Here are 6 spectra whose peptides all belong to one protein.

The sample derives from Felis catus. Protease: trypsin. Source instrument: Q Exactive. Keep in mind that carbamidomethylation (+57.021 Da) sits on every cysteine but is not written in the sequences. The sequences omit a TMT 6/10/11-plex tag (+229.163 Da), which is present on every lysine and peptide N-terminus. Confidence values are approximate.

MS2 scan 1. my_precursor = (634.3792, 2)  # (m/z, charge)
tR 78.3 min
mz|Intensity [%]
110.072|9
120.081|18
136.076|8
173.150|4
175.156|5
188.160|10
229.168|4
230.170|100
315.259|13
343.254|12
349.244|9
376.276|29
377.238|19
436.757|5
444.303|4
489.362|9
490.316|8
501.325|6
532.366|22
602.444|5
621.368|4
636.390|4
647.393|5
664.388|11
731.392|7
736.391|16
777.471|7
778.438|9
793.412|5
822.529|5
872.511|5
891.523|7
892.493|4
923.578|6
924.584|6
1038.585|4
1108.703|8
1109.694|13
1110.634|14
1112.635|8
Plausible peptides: {"FIMDGVK": "99%"}
Assignments:
- F immonium, 120.081
- whole tag, 230.170
- a1, 349.244
- y1, 376.276
- b1, 377.238
- y3, 532.366
- b3, 621.368
- y4, 647.393
- b4, 736.391
- y5, 778.438
- b5, 793.412
- y6, 891.523
- b6, 892.493

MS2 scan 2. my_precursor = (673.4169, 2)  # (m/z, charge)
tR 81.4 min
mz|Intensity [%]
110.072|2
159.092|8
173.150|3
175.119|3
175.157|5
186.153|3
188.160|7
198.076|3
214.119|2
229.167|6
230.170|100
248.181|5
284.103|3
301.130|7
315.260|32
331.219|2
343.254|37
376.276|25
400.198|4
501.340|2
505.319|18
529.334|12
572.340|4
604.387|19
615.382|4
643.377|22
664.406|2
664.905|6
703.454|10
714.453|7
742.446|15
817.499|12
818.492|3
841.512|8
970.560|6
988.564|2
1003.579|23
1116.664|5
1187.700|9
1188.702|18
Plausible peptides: {"IWNVVEK": "99%"}
Assignments:
- W immonium, 159.092
- int. NV, 214.119
- whole tag, 230.170
- int. WN, 301.130
- a1, 315.260
- b1, 343.254
- y1, 376.276
- int. WNV, 400.198
- a2, 501.340
- y2, 505.319
- b2, 529.334
- y3, 604.387
- a3, 615.382
- b3, 643.377
- prec-H2O(2+), 664.406
- prec-NH3(2+), 664.905
- y4, 703.454
- a4, 714.453
- b4, 742.446
- y5, 817.499
- b5, 841.512
- b6, 970.560
- y6, 1003.579

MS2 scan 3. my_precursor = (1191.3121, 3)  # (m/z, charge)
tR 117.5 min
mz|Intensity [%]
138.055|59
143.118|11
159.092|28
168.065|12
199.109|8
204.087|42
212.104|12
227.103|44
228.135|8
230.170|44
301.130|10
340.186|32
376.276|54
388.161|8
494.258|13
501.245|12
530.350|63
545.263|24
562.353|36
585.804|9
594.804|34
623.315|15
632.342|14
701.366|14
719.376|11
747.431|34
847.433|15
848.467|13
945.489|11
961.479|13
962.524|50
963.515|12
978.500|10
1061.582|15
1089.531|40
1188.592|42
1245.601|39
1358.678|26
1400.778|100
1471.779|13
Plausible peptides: {"DSLSSQNQVGILSLSWNIPELVNTGQWK": "99%"}
Assignments:
- W immonium, 159.092
- int. PE-CO, 199.109
- int. PE, 227.103
- int. QV, 228.135
- whole tag, 230.170
- int. WN, 301.130
- int. IPE, 340.186
- y1, 376.276
- int. SWN, 388.161
- int. LSWN, 501.245
- y2, 562.353
- b4, 632.342
- b5-H2O, 701.366
- b5, 719.376
- y4, 747.431
- b6, 847.433
- y5, 848.467
- y6-NH3, 945.489
- b7, 961.479
- y6, 962.524
- y7, 1061.582
- b8, 1089.531
- b9, 1188.592
- y10, 1400.778
- b12, 1471.779

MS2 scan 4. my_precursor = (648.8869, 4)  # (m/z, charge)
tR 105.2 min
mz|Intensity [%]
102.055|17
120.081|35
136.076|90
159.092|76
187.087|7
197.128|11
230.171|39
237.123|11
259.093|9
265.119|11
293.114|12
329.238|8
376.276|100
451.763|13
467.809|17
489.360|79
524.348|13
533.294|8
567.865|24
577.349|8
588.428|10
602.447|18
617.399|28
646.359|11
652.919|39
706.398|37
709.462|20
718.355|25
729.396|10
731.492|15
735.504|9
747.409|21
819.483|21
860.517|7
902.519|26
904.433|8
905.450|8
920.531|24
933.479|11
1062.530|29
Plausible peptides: {"DSITTWEILAVSLSNKK": "99%"}
Assignments:
- E immonium, 102.055
- W immonium, 159.092
- whole tag, 230.171
- y1, 376.276
- y4(2+), 467.809
- y5(2+), 524.348
- y6(2+), 567.865
- y7(2+), 617.399
- b4, 646.359
- y8(2+), 652.919
- y9(2+), 709.462
- b5-H2O, 729.396
- b5, 747.409
- b6, 933.479
- b7, 1062.530
Probably mixed in: VTFELTYEELLK, 3+, precursor 648.38. Ions: y2 489.360, y3 602.447, b4 706.398, y4 731.492, b5 819.483, b6 920.531

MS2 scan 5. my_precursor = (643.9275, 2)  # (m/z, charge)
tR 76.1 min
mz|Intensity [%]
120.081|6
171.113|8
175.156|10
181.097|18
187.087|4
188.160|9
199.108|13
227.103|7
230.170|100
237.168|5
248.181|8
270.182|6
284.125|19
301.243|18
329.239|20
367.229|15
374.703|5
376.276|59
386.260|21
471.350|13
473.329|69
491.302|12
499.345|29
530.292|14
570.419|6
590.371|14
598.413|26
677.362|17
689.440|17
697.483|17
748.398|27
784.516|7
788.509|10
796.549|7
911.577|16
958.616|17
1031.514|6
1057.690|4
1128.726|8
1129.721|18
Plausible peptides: {"VGLVVVDK": "99%"}
Assignments:
- int. GL, 171.113
- whole tag, 230.170
- int. GLV, 270.182
- a1, 301.243
- b1, 329.239
- y1, 376.276
- b2, 386.260
- a3, 471.350
- y2, 491.302
- b3, 499.345
- a4, 570.419
- y3, 590.371
- b4, 598.413
- y4, 689.440
- b5, 697.483
- y5, 788.509
- b6, 796.549
- b7, 911.577
- y7, 958.616

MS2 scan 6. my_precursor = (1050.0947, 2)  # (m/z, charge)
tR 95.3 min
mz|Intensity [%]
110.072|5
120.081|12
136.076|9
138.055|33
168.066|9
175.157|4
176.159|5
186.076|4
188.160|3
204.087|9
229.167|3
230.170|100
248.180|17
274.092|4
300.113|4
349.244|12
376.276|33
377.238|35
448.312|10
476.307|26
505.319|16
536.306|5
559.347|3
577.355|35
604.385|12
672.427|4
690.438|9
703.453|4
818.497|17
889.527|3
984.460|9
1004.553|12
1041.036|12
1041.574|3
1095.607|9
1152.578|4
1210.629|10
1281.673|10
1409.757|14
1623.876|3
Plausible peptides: {"FVTIQADFGSTVVEK": "99%"}
Assignments:
- F immonium, 120.081
- whole tag, 230.170
- a1, 349.244
- y1, 376.276
- b1, 377.238
- a2, 448.312
- b2, 476.307
- y2, 505.319
- b3-H2O, 559.347
- b3, 577.355
- y3, 604.385
- b4-H2O, 672.427
- b4, 690.438
- y4, 703.453
- b5, 818.497
- b6, 889.527
- b7, 1004.553
- prec-NH3(2+), 1041.574
- y8, 1095.607
- y10, 1281.673
- y11, 1409.757
- y13, 1623.876

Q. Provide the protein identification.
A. Complement C3 (C3, A0ABI8ASK7).